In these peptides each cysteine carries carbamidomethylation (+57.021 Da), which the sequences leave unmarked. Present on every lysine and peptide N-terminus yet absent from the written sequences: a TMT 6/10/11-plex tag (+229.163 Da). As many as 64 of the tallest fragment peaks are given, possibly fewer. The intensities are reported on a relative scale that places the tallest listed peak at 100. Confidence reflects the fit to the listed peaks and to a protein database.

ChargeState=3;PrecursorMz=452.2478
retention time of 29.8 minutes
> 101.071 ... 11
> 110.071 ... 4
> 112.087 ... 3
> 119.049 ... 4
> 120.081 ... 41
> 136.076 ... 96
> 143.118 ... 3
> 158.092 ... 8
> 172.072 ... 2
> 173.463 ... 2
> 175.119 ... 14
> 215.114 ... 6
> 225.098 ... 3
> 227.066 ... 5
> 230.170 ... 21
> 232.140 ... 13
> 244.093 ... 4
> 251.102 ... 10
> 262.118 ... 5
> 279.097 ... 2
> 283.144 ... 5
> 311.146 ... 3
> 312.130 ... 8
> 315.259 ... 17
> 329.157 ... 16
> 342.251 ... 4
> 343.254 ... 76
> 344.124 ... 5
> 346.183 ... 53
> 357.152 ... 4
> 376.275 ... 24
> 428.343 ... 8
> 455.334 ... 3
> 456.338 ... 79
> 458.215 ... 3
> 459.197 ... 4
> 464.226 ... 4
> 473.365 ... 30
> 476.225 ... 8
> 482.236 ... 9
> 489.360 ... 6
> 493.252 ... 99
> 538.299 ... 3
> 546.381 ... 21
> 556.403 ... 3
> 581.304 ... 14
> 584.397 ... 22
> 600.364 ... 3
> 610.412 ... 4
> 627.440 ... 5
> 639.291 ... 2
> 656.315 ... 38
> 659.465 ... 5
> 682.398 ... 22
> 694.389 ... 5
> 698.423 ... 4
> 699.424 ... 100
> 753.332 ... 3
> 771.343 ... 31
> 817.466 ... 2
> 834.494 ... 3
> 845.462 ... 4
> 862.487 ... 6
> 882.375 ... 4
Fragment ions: 699.42 [b4], 493.25 [y4], 136.08 [imm Y], 456.34 [b2], 343.25 [b1], 346.18 [y3], 120.08 [imm F], 656.32 [y5], 771.34 [y6], 584.40 [b3], 682.40 [b4-NH3], 230.17 [intact tag], 315.26 [a1], 329.16 [y3-NH3], 175.12 [y1], 232.14 [y2], 101.07 [imm Q], 251.10 [DY-CO internal], 158.09 [y1-NH3], 428.34 [a2], 476.23 [y4-NH3], 215.11 [y2-NH3], 862.49 [b5], 262.12 [FN internal], 845.46 [b5-NH3], 882.38 [y7-NH3], 244.09 [QD internal], 753.33 [y6-H2O], 112.09 [imm R-NH3], 556.40 [a3], 834.49 [a5], 279.10 [DY internal], 639.29 [y5-NH3], 172.07 [NG internal]
Call: LLQDYFNGR
Assignment confidence: almost certain, 99%
Modified residues: only the fixed ones
Error: -2.1 ppm
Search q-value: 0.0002
Protein: Heat shock 70 kDa protein 1-like (HSPA1L, P34931)
Position in protein: 351-359
Organism: Homo sapiens
Measured neutral mass: 1353.722 Da
Residues whose order the peaks leave open: none

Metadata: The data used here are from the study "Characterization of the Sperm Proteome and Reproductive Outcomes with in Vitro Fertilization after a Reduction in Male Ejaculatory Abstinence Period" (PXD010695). In terms of species, the sample is from Homo sapiens. The proteins were cleaved with trypsin. Precursors were fragmented using HCD; instrument: Orbitrap Fusion.